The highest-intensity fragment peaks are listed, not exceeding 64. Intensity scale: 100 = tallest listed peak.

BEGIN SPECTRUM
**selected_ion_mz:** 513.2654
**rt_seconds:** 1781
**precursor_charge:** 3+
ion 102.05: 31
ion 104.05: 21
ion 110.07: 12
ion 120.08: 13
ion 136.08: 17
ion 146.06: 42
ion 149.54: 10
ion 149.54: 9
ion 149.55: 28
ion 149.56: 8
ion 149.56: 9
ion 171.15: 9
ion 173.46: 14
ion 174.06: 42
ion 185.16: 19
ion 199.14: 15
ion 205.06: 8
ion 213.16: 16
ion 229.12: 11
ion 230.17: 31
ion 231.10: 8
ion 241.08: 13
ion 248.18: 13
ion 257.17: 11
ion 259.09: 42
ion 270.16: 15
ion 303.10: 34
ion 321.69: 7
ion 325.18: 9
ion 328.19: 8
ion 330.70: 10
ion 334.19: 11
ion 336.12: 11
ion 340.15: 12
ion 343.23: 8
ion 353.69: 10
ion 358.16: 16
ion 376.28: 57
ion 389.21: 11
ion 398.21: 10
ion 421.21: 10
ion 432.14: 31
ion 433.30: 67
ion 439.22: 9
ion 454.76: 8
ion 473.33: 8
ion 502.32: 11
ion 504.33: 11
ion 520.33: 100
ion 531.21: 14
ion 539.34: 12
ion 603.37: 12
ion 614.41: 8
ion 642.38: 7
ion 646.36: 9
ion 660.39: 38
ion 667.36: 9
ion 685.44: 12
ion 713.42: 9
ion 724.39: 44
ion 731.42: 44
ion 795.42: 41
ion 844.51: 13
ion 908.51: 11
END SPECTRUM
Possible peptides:
- (ac)-MEEVVIAGM(ox)SGK(tmt)	99%
Calculated monoisotopic mass: 1536.7731 Da; Precursor mass error: +0.9 ppm; Share of listed intensity explained: 76%; Cleavages seen: 11 of 11; Taxon: Homo sapiens; Measured neutral mass: 1536.774 Da; Residues whose order the peaks leave open: none
Peak labels:
m/z 102.05: immonium E
m/z 104.05: immonium M
m/z 146.06: a1
m/z 171.15: VV-28 internal
m/z 174.06: b1
m/z 185.16: VI-28 internal
m/z 199.14: VV internal
m/z 205.06: GM(ox) internal
m/z 213.16: VI internal
m/z 229.12: EV internal
m/z 230.17: intact tag
m/z 231.10: EE-28 internal
m/z 241.08: EE-18 internal
m/z 259.09: EE internal
m/z 303.10: b2
m/z 325.18: y4-18(2+)
m/z 328.19: EVV internal
m/z 334.19: y4(2+)
m/z 340.15: EEV-18 internal
m/z 353.69: y5-18(2+)
m/z 358.16: EEV internal
m/z 376.28: y1
m/z 389.21: y6-18(2+)
m/z 398.21: y6(2+)
m/z 432.14: b3
m/z 433.30: y2
m/z 454.76: y7(2+)
m/z 502.32: y3-18
m/z 520.33: y3
m/z 531.21: b4
m/z 603.37: y4-64
m/z 660.39: y5-64
m/z 667.36: y4
m/z 724.39: y5
m/z 731.42: y6-64
m/z 795.42: y6
m/z 844.51: y7-64
m/z 908.51: y7

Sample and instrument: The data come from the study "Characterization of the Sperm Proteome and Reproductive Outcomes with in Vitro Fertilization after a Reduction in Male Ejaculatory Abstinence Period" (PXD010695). The material is from Homo sapiens. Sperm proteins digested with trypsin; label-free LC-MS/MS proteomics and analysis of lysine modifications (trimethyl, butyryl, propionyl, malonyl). Sample conditions: material: sperm from semen; clinical group: normal. Enzymatic digestion was performed using trypsin. The spectra come from Orbitrap Fusion, and fragmentation was by HCD.